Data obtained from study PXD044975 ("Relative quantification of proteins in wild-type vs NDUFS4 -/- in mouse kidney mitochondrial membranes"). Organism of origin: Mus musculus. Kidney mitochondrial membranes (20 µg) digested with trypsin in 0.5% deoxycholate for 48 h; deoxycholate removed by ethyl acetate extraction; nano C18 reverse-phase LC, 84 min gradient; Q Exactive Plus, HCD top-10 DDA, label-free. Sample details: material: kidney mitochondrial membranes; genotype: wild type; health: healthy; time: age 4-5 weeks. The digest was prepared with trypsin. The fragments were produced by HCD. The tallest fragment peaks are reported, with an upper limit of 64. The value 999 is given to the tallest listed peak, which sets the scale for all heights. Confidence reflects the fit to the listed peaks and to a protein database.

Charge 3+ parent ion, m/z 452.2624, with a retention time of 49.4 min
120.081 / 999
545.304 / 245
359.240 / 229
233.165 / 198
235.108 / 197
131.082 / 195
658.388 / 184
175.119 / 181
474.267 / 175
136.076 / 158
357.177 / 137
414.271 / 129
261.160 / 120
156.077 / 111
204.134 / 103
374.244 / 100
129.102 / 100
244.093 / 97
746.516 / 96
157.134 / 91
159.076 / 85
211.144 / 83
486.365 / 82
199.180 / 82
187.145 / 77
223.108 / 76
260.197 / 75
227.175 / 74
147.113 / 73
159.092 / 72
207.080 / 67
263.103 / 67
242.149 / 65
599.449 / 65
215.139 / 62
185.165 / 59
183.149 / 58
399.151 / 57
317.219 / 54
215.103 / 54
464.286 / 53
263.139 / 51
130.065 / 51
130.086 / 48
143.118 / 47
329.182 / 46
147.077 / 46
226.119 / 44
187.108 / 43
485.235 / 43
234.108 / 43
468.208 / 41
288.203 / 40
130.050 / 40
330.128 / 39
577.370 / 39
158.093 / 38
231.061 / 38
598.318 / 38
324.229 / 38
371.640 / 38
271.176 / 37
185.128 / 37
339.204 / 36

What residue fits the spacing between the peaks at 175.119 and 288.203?
Observed 113.084, residue mass 113.084, matched to leucine or isoleucine (L/I).

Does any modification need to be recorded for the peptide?
No modification to report.

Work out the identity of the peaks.
175.119 -> y1, 288.203 -> y2, 359.240 -> y3, 474.267 -> y4, 545.304 -> y5, 658.388 -> y6, 464.286 -> y9^2, 242.149 -> b2, 357.177 -> b3, 485.235 -> b5, 598.318 -> b6, 158.093 -> y1-17, 271.176 -> y2-17, 468.208 -> b5-17, 329.182 -> a3, 244.093 -> int DAG

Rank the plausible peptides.
IQDAGLVLADALR
Probability correct: 99%

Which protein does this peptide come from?
Hydroxyacid-oxoacid transhydrogenase, mitochondrial (Adhfe1, Q8R0N6), residues 394 to 406.

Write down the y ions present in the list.
y1, y2, y3, y4, y5, y6 and y9.

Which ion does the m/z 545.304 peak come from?
Ion: y5. m/z: 545.304. Corresponds to the last 5 residues (ADALR), charge 1+.

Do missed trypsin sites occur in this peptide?
None.